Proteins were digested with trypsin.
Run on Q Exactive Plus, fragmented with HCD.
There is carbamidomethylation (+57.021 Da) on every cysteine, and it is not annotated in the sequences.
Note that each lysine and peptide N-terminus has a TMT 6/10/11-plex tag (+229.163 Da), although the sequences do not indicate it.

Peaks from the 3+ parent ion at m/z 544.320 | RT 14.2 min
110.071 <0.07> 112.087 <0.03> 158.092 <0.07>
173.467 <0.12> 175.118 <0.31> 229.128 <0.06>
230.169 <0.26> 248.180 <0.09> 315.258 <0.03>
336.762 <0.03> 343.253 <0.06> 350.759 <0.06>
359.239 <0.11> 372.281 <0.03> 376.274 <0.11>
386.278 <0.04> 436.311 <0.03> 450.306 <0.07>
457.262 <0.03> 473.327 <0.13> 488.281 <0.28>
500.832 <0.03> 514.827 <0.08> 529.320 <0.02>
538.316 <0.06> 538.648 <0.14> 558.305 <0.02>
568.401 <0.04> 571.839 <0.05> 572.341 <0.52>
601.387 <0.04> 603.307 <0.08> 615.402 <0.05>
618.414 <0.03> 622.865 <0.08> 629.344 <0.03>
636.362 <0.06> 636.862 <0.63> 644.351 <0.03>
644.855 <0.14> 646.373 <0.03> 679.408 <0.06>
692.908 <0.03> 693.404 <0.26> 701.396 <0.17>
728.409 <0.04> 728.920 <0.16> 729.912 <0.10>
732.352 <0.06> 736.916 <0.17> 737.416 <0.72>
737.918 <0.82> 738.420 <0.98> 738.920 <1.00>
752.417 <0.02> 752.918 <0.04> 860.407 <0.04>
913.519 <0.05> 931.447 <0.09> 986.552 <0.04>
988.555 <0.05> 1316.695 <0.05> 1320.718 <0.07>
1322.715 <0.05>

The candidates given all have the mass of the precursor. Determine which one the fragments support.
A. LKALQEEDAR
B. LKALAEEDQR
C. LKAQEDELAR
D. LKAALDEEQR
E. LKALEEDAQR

C, namely LKAQEDELAR.

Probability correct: 99%
Identified fragments: 112.087: Imm-R-NH3, 158.092: y1-NH3, 175.118: y1, 229.128: y2-NH3, 230.169: cleaved tag, 315.258: a1, 343.253: b1, 350.759: b2^2, 359.239: y3, 386.278: b3^2, 450.306: b4^2, 488.281: y4, 514.827: b5^2, 538.316: p-H2O^3, 538.648: p-NH3^3, 572.341: b6^2, 603.307: y5, 636.862: b7^2, 644.855: y9^2, 693.404: b8^2, 728.920: b9^2, 732.352: y6, 860.407: y7, 931.447: y8